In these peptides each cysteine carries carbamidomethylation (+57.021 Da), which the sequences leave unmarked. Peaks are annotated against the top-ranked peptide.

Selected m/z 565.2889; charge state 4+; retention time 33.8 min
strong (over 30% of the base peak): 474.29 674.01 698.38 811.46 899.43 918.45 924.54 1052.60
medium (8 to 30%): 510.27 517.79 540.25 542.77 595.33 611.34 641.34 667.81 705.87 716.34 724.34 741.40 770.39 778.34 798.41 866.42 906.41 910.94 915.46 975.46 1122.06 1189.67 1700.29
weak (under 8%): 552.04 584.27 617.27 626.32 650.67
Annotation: {"474.29": "y3 +WLR", "611.34": "y4 +H", "698.38": "y5 +S", "811.46": "y6 +I", "924.54": "y7 +L", "1052.60": "y8 +Q", "1189.67": "y9 +H", "595.33": "y9++", "798.41": "y13++", "918.45": "y15++ +SH[Oxidation]", "674.01": "y17+++ +AI", "510.27": "b5", "778.34": "b7 +H[Oxidation]D", "906.41": "b9 +AG", "667.81": "b12++ +YHQ", "724.34": "b13++ +L", "517.79": "y8-H2O++", "866.42": "y14-NH3++"}
Rank 1: THAISH[Oxidation]DAGYHQLISHWLR [85%]
PTMs: oxidation on H6
Monoisotopic mass: 2257.1141 Da
Precursor mass error: +5.5 ppm
Bonds covered: 13 of 18
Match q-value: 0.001

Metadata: The sample was sourced from Arabidopsis thaliana. Digestion protease: trypsin. The spectra were recorded on Q Exactive.